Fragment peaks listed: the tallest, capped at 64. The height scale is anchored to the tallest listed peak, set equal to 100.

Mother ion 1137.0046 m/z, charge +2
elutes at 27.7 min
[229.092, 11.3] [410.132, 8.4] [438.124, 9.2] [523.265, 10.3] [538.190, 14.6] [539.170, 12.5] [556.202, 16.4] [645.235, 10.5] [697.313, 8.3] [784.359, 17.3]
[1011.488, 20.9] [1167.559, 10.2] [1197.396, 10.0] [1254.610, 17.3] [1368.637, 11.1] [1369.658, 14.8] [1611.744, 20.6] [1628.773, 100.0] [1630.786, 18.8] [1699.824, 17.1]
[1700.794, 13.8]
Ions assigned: y4 (523.265); y6 (697.313); y7 (784.359); y9 (1011.488); y11 (1167.559); y12 (1254.610); y13 (1368.637); y15 (1628.773); y16 (1699.824); b6 (645.235); y15-NH3 (1611.744); b5-H2O (556.202); int. NN (229.092)
Candidates:
* EDNNTAPYNSGVNLSSSSNFR, 0.90
Calculated mass: 2271.9992 Da
Bonds covered: 9 of 20
Order not shown by the fragments: E1-T5, P7-Y8, G11-V12, N13-L14, S18-R21

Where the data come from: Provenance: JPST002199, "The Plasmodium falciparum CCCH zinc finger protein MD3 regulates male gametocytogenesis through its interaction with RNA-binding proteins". Sample details: organism: Plasmodium falciparum. Protease: trypsin. The fragments were produced by HCD.